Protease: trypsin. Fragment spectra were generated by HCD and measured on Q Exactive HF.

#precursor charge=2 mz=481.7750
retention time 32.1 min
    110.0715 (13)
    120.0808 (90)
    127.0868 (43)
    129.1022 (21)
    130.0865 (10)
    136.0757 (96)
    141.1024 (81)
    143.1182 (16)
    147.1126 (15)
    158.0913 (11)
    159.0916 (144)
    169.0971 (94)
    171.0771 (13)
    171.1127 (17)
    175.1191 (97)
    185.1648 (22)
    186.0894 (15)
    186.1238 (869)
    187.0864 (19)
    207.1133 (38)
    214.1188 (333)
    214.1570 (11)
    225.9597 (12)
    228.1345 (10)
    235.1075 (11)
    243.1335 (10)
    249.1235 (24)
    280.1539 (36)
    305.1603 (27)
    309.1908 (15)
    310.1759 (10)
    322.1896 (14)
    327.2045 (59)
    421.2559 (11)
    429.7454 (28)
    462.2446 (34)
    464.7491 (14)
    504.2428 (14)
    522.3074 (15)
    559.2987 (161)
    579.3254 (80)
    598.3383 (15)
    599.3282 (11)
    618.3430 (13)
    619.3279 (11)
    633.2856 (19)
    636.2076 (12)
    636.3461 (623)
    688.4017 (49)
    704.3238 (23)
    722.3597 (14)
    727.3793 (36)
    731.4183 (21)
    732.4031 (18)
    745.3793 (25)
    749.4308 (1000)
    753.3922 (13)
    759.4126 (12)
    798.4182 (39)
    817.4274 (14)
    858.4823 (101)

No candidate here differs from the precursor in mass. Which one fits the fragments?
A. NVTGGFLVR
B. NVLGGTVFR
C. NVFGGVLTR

B, which is NVLGGTVFR. Matching the b and y ions to the spectrum gives 3 for A, 9 for B and 3 for C.

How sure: 0.99
Interpreted peaks:
m/z 175.1191: y(1)
m/z 322.1896: y(2)
m/z 421.2559: y(3)
m/z 522.3074: y(4)
m/z 579.3254: y(5)
m/z 636.3461: y(6)
m/z 749.4308: y(7)
m/z 214.1188: b(2)
m/z 327.2045: b(3)
m/z 158.0913: y(1)-NH3
m/z 305.1603: y(2)-NH3
m/z 731.4183: y(7)-H2O
m/z 732.4031: y(7)-NH3
m/z 309.1908: b(3)-H2O
m/z 310.1759: b(3)-NH3
m/z 186.1238: a(2)
m/z 143.1182: LG-CO internal
m/z 171.1127: LG internal
m/z 228.1345: LGG internal
m/z 120.0808: immonium F